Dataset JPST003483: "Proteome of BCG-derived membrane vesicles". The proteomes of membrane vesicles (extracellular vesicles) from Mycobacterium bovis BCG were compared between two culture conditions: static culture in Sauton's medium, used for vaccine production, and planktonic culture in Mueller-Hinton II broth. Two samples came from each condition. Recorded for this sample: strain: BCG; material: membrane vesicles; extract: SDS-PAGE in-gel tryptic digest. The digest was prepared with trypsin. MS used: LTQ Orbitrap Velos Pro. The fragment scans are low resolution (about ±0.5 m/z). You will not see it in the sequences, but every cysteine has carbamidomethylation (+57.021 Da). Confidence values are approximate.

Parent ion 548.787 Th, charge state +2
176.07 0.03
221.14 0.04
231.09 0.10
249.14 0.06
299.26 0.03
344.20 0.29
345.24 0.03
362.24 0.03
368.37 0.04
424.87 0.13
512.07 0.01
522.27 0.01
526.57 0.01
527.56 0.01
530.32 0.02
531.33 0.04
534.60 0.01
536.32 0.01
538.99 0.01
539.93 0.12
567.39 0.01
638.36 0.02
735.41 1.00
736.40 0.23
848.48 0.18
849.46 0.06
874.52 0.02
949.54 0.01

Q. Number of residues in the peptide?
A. The peptide has 10 residues.

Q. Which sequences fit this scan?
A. FTIPASAFDK
Assignment confidence: near certain, 99%

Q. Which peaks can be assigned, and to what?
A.
m/z 221.14: a2
m/z 231.09: b2-H2O
m/z 249.14: b2
m/z 344.20: b3-H2O
m/z 362.24: b3
m/z 368.37: y7^2
m/z 424.87: y8^2
m/z 530.32: b5
m/z 539.93: p-H2O^2
m/z 735.41: y7
m/z 736.40: y7 isotope
m/z 848.48: y8
m/z 849.46: y8 isotope

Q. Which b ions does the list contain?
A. b2, b3 and b5.

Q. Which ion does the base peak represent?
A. mz=735.41; ion=y7; description=the last 7 residues (PASAFDK), charge 1+

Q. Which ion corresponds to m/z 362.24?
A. The signal at m/z 362.24 is annotated b3: the first 3 residues (FTI), charge 1+.

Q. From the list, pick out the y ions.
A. y7 and y8.